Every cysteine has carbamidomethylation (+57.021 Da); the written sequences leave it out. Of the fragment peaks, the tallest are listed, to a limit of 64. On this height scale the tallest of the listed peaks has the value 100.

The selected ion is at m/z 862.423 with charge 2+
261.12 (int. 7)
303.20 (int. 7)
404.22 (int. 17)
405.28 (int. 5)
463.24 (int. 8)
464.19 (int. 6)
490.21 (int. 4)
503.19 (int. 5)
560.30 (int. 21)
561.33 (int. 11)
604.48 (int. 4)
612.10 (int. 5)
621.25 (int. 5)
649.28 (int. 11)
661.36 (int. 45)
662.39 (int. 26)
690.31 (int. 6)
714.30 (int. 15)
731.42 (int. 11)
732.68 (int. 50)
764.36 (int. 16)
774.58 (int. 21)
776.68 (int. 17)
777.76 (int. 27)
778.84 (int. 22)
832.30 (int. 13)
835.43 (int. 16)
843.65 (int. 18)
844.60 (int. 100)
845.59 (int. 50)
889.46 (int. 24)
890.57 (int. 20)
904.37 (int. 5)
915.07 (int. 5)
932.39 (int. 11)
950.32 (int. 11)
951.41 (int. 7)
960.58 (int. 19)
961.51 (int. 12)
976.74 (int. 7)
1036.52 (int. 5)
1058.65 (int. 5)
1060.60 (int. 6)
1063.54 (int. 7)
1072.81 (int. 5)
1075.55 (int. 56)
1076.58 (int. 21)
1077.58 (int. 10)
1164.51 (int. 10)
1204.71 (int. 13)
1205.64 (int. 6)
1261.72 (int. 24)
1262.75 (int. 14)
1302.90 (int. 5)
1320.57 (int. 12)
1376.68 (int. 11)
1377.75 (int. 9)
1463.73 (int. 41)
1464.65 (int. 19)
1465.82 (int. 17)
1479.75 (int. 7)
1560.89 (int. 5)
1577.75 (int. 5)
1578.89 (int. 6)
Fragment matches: 303.20 = y3; 404.22 = y4; 560.30 = y6; 661.36 = y7; 774.58 = y8; 889.46 = y9; 960.58 = y10; 1075.55 = y11; 1204.71 = y12; 1261.72 = y13; 1376.68 = y14; 1463.73 = y15; 732.68 = y15^2; 261.12 = b2; 463.24 = b4; 649.28 = b6; 764.36 = b7; 835.43 = b8; 950.32 = b9; 1063.54 = b10; 1164.51 = b11; 1320.57 = b13; 1577.75 = b16; 1058.65 = y11-NH3; 932.39 = b9-H2O; 621.25 = a6; 405.28 = y4+i; 662.39 = y7+i; 951.41 = b9+i; 961.51 = y10+i; 1076.58 = y11+i; 1205.64 = y12+i; 1262.75 = y13+i; 1377.75 = y14+i; 1464.65 = y15+i; 1578.89 = b16+i
Best match: FISDGEDADITGVTGVK (99%)
Modified residues: none
Formula: C74H118N18O29
Cleavages seen: 13 of 16
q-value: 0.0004
Neutral mass: 1722.831 Da
Stretches of unproven order: F1-I2, G12-V13, G15-V16

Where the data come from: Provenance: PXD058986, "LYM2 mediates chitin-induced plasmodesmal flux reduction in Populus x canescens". Sample species: Populus tremula x Populus alba. The study asks whether poplar LYM2 paralogs and PcLYM2-2 splice variants are made as proteins and bind chitin. Leaf protein extracts of soil-grown grey poplar were enriched on chitin magnetic beads, and the pull-downs were separated by SDS-PAGE, digested in-gel and analysed by LC-MS/MS; there is no control group. The sample: strain: INRA 717-1B4; material: leaf; extract: chitin bead affinity pull-down, SDS-PAGE gel slice in-gel tryptic digest. enzyme=trypsin. Measurements were performed with LTQ Orbitrap Velos as the instrument. Fragments were measured at unit resolution, so match them within 0.5 m/z.